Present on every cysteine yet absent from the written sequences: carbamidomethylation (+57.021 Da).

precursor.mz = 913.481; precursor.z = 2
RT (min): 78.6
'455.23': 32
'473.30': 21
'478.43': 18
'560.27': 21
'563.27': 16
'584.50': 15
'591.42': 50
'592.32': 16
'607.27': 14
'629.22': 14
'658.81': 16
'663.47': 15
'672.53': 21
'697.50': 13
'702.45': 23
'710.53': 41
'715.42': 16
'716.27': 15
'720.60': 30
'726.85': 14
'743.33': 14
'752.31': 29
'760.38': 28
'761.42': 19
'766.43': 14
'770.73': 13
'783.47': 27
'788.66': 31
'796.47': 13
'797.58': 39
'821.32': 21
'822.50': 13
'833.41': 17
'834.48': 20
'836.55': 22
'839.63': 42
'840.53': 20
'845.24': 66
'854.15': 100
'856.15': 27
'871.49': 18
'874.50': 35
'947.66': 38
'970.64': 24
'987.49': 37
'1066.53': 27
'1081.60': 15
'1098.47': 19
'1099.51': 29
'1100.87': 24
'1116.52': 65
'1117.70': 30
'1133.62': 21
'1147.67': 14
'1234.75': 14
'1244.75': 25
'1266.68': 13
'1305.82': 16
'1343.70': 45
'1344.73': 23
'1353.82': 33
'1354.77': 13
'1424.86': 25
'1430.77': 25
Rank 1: DASKASSLNLEKVSYLT
P(correct): 99%
Other candidates: nothing close
PTMs: none
Intensity explained: 52%
Backbone bonds with an ion: 13 of 16
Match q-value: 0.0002
Protein match: Transaldolase (tal1, O42700)
Location: 263-279
Protein's organism: Schizosaccharomyces pombe
Neutral mass: 1824.947 Da
Stretches of unproven order: A2-K4, S7-L8
Peak identities: b5-H2O+ = 455.23, b5+ = 473.30, b6+ = 560.27, b7-H2O+ = 629.22, y6+ = 710.53, b8-NH3+ = 743.33, b8+ = 760.38, b15++ = 797.58, y7+ = 839.63, y7+ isotope = 840.53, b16++ = 854.15, y16++ = 856.15, b9+ = 874.50, b10+ = 987.49, y9+ = 1066.53, b11-H2O+ = 1098.47, b11-NH3+ = 1099.51, b11+ = 1116.52, b11+ isotope = 1117.70, b12+ = 1244.75, y11+ = 1266.68, b13+ = 1343.70, b13+ isotope = 1344.73, y12+ = 1353.82, y12+ isotope = 1354.77, y13+ = 1424.86, b14+ = 1430.77

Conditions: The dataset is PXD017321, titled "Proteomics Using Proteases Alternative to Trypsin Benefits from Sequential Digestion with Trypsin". Organism: Schizosaccharomyces pombe OY26. Conditions of this sample: strain: oy26; material: whole cell lysate; extract: in-gel digest with AspN. The protein sample was treated with Asp-N for digestion. For these measurements the instrument was LTQ Orbitrap Elite and fragmentation was done by CID. Fragments were measured at unit resolution, so match them within 0.5 m/z.